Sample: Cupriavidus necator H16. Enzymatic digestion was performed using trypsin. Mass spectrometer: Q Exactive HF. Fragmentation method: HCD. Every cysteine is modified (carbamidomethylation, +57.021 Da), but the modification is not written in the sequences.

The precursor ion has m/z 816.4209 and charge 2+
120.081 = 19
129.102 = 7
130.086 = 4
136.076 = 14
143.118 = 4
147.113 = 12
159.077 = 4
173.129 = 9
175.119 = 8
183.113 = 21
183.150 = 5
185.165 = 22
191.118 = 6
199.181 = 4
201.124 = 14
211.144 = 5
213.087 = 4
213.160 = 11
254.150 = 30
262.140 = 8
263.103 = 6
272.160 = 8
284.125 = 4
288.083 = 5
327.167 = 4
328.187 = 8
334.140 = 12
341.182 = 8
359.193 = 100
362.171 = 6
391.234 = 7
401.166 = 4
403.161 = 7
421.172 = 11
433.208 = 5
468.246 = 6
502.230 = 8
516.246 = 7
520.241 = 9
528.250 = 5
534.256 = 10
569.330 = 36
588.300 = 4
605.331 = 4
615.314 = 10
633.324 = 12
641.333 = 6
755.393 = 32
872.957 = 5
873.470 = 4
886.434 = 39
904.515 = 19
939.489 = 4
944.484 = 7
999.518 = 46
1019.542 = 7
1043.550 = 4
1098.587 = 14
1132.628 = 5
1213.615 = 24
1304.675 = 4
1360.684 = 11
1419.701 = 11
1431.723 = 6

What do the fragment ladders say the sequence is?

At charge 2+, a precursor m/z of 816.4209 gives a neutral mass of 1630.827 Da.

Stepping through the y ions from the C-terminus, beginning from water plus a proton (19.018):
y1 147.113: +128.095 = K
y2 262.140: +115.027 = D
y3 359.193: +97.053 = P
y5 569.330: +210.137 = a gap, perhaps L/I + P
y(n) 755.393: +186.063 = a gap, perhaps W, or A + D, or E + G
y(n) 886.434: +131.041 = M
y(n) 999.518: +113.084 = L/I
y(n) 1098.587: +99.069 = V
y(n) 1213.615: +115.028 = D
y(n) 1360.684: +147.069 = F
y(n) 1431.723: +71.039 = A
Gap between the last y ion and the whole peptide (MH+): 200.11 = a gap, perhaps L/I + S, or T + V

b series, reading in from the N-terminus, initial value a proton (1.007):
b2 201.124: +200.117 = a gap, perhaps L/I + S, or T + V
b3 272.160: +71.036 = A
b5 534.256: +262.096 = a gap, perhaps D + F, or M + M
b6 633.324: +99.068 = V

These singly charged ions give only part of the sequence: [200.117]AFDVLM[186.063][210.137]PDK. Read L as L or I.

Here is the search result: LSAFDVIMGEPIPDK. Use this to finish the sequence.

The gap of 200.117 is LS, calculated 200.116.
The gap of 186.063 is GE, calculated 186.064.
The gap of 210.137 is PI, calculated 210.137.
The peptide's calculated mass is 1630.828 Da.

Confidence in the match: confident
Annotation: 120.081 (imm. F), 129.102 (y1-H2O), 130.086 (y1-NH3), 147.113 (y1), 159.077 (int SA), 173.129 (a2), 183.113 (b2-H2O), 183.150 (int PI-CO), 185.165 (int VI-CO), 201.124 (b2), 211.144 (int PI), 213.087 (int PD), 213.160 (int VI), 254.150 (b3-H2O), 262.140 (y2), 263.103 (int FD), 272.160 (b3), 284.125 (int GEP), 328.187 (int DVI), 334.140 (int AFD), 341.182 (y3-H2O), 359.193 (y3), 362.171 (int FDV), 421.172 (int SAFD), 433.208 (int AFDV), 516.246 (b5-H2O), 534.256 (b5), 569.330 (y5), 605.331 (a6), 615.314 (b6-H2O), 633.324 (b6), 755.393 (y7), 886.434 (y8), 999.518 (y9), 1098.587 (y10), 1213.615 (y11), 1360.684 (y12), 1431.723 (y13)